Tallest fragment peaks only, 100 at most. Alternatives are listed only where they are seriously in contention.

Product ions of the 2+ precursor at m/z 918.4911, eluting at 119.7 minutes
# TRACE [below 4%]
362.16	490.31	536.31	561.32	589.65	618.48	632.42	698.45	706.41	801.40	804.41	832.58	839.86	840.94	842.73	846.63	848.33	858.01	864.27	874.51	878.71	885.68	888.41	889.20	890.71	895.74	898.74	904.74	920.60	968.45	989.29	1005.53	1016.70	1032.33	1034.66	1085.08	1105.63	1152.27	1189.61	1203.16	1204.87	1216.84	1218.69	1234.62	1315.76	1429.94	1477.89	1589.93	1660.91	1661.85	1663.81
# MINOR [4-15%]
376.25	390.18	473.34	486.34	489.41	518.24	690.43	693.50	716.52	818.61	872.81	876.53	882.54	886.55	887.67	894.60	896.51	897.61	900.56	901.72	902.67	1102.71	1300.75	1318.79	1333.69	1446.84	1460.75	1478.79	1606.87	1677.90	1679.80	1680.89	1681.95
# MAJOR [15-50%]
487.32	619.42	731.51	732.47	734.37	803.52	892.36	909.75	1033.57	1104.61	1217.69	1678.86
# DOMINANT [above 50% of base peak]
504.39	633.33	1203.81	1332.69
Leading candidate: [TMT6plex]-C[Carbamidomethyl]QDTWLALDQK[TMT6plex]
Reliability: 0.99
Mods: a TMT 6/10/11-plex tag on the N-terminus, carbamidomethylation on C1 and a TMT 6/10/11-plex tag on K11 | Elemental formula: C75[13C]8H132N18[15N]2O24S | Theoretical neutral mass: 1834.9653 Da | Intensity explained: 65% | Backbone bonds with an ion: 9 of 10 | Protein's organism: Homo sapiens | Neutral mass: 1834.968 Da | Order not fixed by the main ion series: W5-L6
Marked peaks: 362.16 (a1) | 376.25 (y1) | 390.18 (b1) | 486.34 (y2-H2O) | 487.32 (y2-NH3) | 504.39 (y2) | 518.24 (b2) | 619.42 (y3) | 633.33 (b3) | 706.41 (a4) | 716.52 (b4-H2O) | 732.47 (y4) | 734.37 (b4) | 803.52 (y5) | 804.41 (y5 M+1) | 909.75 (prec-H2O²⁺) | 1005.53 (a6) | 1033.57 (b6) | 1034.66 (b6 M+1) | 1102.71 (y7) | 1104.61 (b7) | 1105.63 (b7 M+1) | 1203.81 (y8) | 1204.87 (y8 M+1) | 1217.69 (b8) | 1218.69 (b8 M+1) | 1300.75 (y9-H2O) | 1315.76 (b9-NH3) | 1318.79 (y9) | 1332.69 (b9) | 1333.69 (b9 M+1) | 1446.84 (y10) | 1460.75 (b10)

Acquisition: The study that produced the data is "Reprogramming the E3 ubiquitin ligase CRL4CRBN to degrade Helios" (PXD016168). Sample: Homo sapiens. The sample: run type: fraction series; strain: Jurkat; material: cells; health: T-cell acute lymphoblastic leukemia cell line; time: 4 hours; tmt channels: vehicle (DMSO) x3, ALV1 1 µM, ALV2 1 µM; fraction: 10. Cleaved with trypsin. The spectra come from Orbitrap Fusion Lumos, and fragmentation was by CID. MS2 resolution: low (0.5 m/z tolerance).